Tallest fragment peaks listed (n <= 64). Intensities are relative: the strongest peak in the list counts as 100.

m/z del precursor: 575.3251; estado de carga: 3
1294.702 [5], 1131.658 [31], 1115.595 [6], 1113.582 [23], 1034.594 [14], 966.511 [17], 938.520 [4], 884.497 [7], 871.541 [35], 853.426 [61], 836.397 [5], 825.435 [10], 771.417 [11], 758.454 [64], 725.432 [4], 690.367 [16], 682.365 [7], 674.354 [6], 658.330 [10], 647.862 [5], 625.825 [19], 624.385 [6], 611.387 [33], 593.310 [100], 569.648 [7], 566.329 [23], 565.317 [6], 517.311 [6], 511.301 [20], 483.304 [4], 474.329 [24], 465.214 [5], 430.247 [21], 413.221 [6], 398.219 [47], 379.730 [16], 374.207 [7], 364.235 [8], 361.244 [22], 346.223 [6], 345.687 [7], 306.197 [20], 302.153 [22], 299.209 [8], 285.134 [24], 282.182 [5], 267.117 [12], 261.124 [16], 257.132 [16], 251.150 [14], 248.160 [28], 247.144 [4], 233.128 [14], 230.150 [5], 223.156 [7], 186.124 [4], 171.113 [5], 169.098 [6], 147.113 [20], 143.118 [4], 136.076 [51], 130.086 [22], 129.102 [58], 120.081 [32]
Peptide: KGLMYPYIFHILTK [almost certain, 99%]
Chemical formula: C85H130N18O18S
Theoretical neutral mass: 1722.9531 Da
Precursor error: +0.2 ppm
Bonds covered: 12 of 13
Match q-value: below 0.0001
Order not shown by the fragments: K1-G2
Matched peaks: {"120.081": "F immonium", "129.102": "y1-H2O", "130.086": "y1-NH3", "136.076": "Y immonium", "143.118": "internal GL-CO", "147.113": "y1", "169.098": "b2-NH3", "171.113": "internal GL", "186.124": "b2", "223.156": "internal HI-CO", "230.150": "y2-H2O", "233.128": "internal YP-CO", "248.160": "y2", "251.150": "internal HI", "261.124": "internal YP", "282.182": "b3-NH3", "285.134": "internal FH", "299.209": "b3", "302.153": "internal GLM", "306.197": "y5^2", "345.687": "b6^2", "361.244": "y3", "364.235": "internal HIL", "374.207": "internal PYI", "379.730": "y6^2", "398.219": "internal IFH", "413.221": "b4-NH3", "430.247": "b4", "465.214": "internal GLMY", "474.329": "y4", "511.301": "internal IFHI", "565.317": "a5", "566.329": "y9^2", "569.648": "p-NH3^3", "593.310": "b5", "611.387": "y5", "625.825": "b10^2", "647.862": "y10^2", "658.330": "internal PYIFH", "682.365": "b11^2", "690.367": "b6", "758.454": "y6", "771.417": "internal PYIFHI", "825.435": "a7", "836.397": "b7-NH3", "853.426": "b7", "871.541": "y7", "938.520": "a8", "966.511": "b8", "1034.594": "y8", "1113.582": "b9", "1131.658": "y9", "1294.702": "y10"}

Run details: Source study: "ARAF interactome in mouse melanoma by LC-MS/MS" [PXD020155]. In terms of species, the sample is from Mus musculus. Experimental condition: strain: NRAS-mutated mouse melanoma cells; material: cultured melanoma cells; medium: HAM F-12 with 10% fetal bovine serum; extract: anti-ARAF immunoprecipitation, on-bead tryptic digest. The enzyme used for digestion was trypsin. Fragmentation: HCD; instrument: Q Exactive HF-X.